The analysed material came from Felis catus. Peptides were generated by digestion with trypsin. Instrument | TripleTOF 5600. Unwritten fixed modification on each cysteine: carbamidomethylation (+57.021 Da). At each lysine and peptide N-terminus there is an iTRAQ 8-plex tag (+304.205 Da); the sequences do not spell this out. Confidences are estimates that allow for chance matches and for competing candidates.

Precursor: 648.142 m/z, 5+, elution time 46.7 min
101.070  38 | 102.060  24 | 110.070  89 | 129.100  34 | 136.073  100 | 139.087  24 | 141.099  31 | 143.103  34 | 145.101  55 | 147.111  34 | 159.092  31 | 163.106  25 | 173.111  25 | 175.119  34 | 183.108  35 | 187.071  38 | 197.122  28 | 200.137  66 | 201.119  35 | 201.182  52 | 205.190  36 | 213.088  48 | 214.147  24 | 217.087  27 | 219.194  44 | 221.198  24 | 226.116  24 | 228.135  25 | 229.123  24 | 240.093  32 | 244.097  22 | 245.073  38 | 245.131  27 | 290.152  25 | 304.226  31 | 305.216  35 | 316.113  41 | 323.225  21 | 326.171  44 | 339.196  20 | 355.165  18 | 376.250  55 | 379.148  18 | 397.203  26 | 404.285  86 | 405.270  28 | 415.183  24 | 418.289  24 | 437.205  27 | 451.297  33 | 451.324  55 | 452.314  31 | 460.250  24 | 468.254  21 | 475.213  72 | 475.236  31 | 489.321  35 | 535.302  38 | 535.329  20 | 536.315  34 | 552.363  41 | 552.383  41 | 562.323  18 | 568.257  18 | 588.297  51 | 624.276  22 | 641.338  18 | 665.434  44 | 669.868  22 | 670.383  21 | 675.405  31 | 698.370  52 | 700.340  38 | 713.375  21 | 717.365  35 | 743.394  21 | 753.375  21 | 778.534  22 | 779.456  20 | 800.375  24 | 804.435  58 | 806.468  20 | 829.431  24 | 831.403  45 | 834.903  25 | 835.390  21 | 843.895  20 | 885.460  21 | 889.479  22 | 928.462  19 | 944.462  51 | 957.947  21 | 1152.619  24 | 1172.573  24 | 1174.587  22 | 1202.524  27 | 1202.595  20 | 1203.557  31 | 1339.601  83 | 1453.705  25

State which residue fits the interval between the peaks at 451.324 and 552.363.
Observed 101.039, residue mass 101.048, matched to threonine (T).

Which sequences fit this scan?
VMYMDEEHLFSVEQITAMLLTK
Est. probability: 0.99

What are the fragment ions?
101.07 imm Q, 110.07 imm H, 136.07 imm Y, 305.22 cleaved tag, 404.29 b1, 451.32 y1, 535.33 b2, 552.36 y2, 670.38 a3, 778.53 y4, 800.38 b10 2+, 829.43 b4, 834.90 b11-H2O 2+, 843.90 b11 2+, 944.46 b5, 957.95 b13 2+, 1202.52 b7, 1339.60 b8

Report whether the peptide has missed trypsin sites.
Zero.

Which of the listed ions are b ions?
b1, b2, b4, b5, b7, b8, b10, b11 and b13.